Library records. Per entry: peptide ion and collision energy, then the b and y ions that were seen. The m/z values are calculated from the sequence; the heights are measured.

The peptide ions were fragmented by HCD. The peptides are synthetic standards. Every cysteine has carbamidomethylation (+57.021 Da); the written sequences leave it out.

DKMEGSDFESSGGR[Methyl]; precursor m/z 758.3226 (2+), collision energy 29
244.129 : 36 b2
375.170 : 28 b3
390.210 : 6 y4
477.242 : 22 y5
504.212 : 19 b4
606.284 : 13 y6
700.809 : 32 y13 2+
753.353 : 31 y7
763.293 : 19 b7
868.380 : 21 y8
955.412 : 28 y9
1012.433 : 100 y10
1126.436 : 5 b10
1141.476 : 94 y11
1272.516 : 93 y12

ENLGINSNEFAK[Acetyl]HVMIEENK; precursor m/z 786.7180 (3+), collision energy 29
147.113 : 24 y1
244.093 : 81 b2
261.156 : 38 y2
390.198 : 7 y3
519.241 : 28 y4
632.325 : 10 y5
694.356 : 24 y11 2+
758.877 : 10 y12 2+
763.365 : 34 y6
815.898 : 12 y13 2+
859.414 : 50 y14 2+
862.434 : 13 y7
916.436 : 100 y15 2+
972.978 : 11 y16 2+
999.493 : 44 y8
1001.489 : 69 y17 2+
1058.031 : 9 y18 2+
1169.598 : 13 y9
1240.635 : 31 y10
1387.704 : 12 y11

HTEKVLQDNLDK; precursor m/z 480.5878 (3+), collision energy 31
147.113 : 85 y1
239.114 : 63 b2
248.629 : 2 b4 2+
262.140 : 68 y2
298.164 : 31 b5 2+
354.706 : 28 b6 2+
366.680 : 5 y6 2+
368.156 : 22 b3
375.224 : 22 y3
418.735 : 8 b7 2+
423.222 : 13 y7 2+
476.248 : 32 b8 2+
489.267 : 53 y4
496.251 : 47 b4
533.270 : 26 b9 2+
536.803 : 20 y9 2+
589.812 : 8 b10 2+
595.320 : 28 b5
601.325 : 12 y10 2+
604.294 : 100 y5
647.325 : 45 b11 2+
651.849 : 40 y11 2+
708.404 : 13 b6
732.352 : 96 y6
836.462 : 5 b7
845.436 : 92 y7
944.505 : 27 y8
951.489 : 6 b8
1065.532 : 3 b9
1072.600 : 7 y9

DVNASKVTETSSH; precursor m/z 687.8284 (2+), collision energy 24
156.077 : 94 y1
215.103 : 17 b2
243.109 : 34 y2
329.146 : 37 b3
330.141 : 24 y3
400.183 : 37 b4
431.188 : 31 y4
487.215 : 18 b5
488.241 : 7 y9 2+
523.759 : 14 y10 2+
560.231 : 16 y5
580.781 : 100 y11 2+
615.310 : 7 b6
630.315 : 46 y12 2+
661.279 : 49 y6
714.378 : 28 b7
760.347 : 47 y7
815.426 : 9 b8
888.442 : 24 y8
944.468 : 14 b9
975.474 : 41 y9
1045.516 : 6 b10
1046.511 : 16 y10
1132.548 : 8 b11
1160.554 : 13 y11
1219.580 : 21 b12

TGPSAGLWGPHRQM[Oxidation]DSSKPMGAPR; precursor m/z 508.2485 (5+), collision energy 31
159.076 : 44 b2
175.119 : 13 y1
256.129 : 7 b3
272.172 : 22 y2
314.665 : 40 y6 2+
400.230 : 41 y4
465.745 : 8 y9 2+
492.906 : 6 y13 3+
498.242 : 4 b14 3+
523.258 : 6 y10 2+
531.271 : 27 y5
538.593 : 14 y14 3+
565.595 : 3 b16 3+
570.944 : 44 y15 3+
584.304 : 12 b7
589.951 : 100 y16 3+
628.324 : 68 y6
637.304 : 6 b18 3+
651.977 : 75 y17 3+
689.672 : 6 y18 3+
708.679 : 52 y19 3+
732.358 : 22 y20 3+
756.021 : 4 b22 3+
761.369 : 30 y21 3+
807.385 : 4 y14 2+
855.912 : 8 y15 2+
884.422 : 10 y16 2+
977.462 : 5 y17 2+

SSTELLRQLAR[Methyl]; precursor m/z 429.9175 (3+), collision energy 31
175.071 : 9 b2
189.135 : 14 y1
260.172 : 3 y2
329.211 : 5 y5 2+
373.256 : 3 y3
385.753 : 16 y6 2+
442.295 : 44 y7 2+
501.314 : 6 y4
506.817 : 48 y8 2+
557.341 : 100 y9 2+
600.857 : 38 y10 2+

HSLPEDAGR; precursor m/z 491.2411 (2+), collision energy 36
175.119 : 13 y1
225.098 : 69 b2
232.140 : 2 y2
303.178 : 64 y3
322.654 : 5 y6 2+
338.182 : 10 b3
418.204 : 14 y4
547.247 : 4 y5
644.300 : 100 y6
679.305 : 2 b6
757.384 : 43 y7
844.416 : 68 y8

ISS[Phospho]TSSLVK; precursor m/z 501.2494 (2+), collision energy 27
147.113 : 21 y1
201.123 : 41 b2
246.181 : 9 y2
359.265 : 4 y3
368.122 : 3 b3
444.707 : 13 y8 2+
446.297 : 7 y4
533.329 : 16 y5
634.377 : 23 y6
643.233 : 1 b6
801.375 : 60 y7
855.386 : 1 b8
888.407 : 100 y8

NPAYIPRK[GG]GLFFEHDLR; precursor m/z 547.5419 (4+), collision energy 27
175.119 : 2 y1
212.103 : 18 b2
270.648 : 8 y4 2+
283.140 : 6 b3
288.203 : 29 y2
335.169 : 2 y5 2+
403.230 : 5 y3
408.704 : 3 y6 2+
446.203 : 3 b4
482.238 : 4 y7 2+
538.780 : 10 y8 2+
540.289 : 9 y4
543.627 : 100 y12 3+
567.291 : 2 y9 2+
581.321 : 30 y13 3+
633.988 : 2 b15 3+
635.676 : 57 y14 3+
659.355 : 48 y15 3+
669.331 : 9 y5
691.706 : 14 y16 3+
814.936 : 41 y12 2+
816.400 : 9 y6
871.478 : 7 y13 2+
963.468 : 3 y7

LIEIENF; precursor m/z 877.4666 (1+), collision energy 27
166.086 : 4 y1
227.175 : 29 b2
280.129 : 18 y2
356.218 : 100 b3
409.172 : 12 y3
469.302 : 27 b4
522.256 : 12 y4
598.345 : 25 b5
651.298 : 8 y5
712.388 : 10 b6

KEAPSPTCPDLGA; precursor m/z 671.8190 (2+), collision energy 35
147.076 : 89 y2
258.145 : 14 b2
260.160 : 41 y3
329.182 : 66 b3
356.187 : 11 b7 2+
375.187 : 5 y4
426.235 : 10 b4
436.203 : 8 b8 2+
472.240 : 85 y5
484.729 : 2 b9 2+
513.267 : 79 b5
542.242 : 6 b10 2+
598.784 : 4 b11 2+
610.320 : 5 b6
627.295 : 4 b12 2+
632.271 : 14 y6
711.367 : 42 b7
830.371 : 11 y8
871.398 : 82 b8
917.403 : 2 y9
1014.456 : 5 y10
1083.478 : 100 b10
1196.562 : 10 b11